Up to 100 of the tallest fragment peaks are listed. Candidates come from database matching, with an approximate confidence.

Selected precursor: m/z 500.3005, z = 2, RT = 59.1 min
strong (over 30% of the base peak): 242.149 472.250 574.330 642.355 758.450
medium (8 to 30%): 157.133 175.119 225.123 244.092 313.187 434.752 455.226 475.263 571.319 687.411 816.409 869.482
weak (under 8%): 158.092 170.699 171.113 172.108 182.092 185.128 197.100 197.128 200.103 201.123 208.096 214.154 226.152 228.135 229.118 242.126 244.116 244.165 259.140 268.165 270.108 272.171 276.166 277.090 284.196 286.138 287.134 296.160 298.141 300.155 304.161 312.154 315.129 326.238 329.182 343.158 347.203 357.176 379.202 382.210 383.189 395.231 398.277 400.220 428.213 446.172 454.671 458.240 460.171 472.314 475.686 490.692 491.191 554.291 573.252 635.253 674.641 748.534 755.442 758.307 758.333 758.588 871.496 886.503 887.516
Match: LQAIVQASR[Methyl] - moderate
Observed mass: 998.586 Da
Annotation: {"157.133": "int(AI-CO)", "172.108": "y_1-NH3", "185.128": "int(AI)", "200.103": "int(QA)", "214.154": "a_2", "225.123": "b_2-NH3", "228.135": "int(VQ)", "242.149": "b_2", "259.140": "y_2-NH3", "276.166": "y_2", "284.196": "int(AIV)", "287.134": "int(QAS)", "296.160": "b_3-NH3", "313.187": "b_3", "347.203": "y_3", "434.752": "y_8-H2O^2", "475.263": "y_4", "574.330": "y_5", "687.411": "y_6", "758.450": "y_7", "869.482": "y_8-NH3", "886.503": "y_8"}

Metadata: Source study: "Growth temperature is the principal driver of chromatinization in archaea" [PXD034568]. The protein sample was treated with trypsin for digestion. For these measurements the instrument was Q Exactive and fragmentation was done by HCD.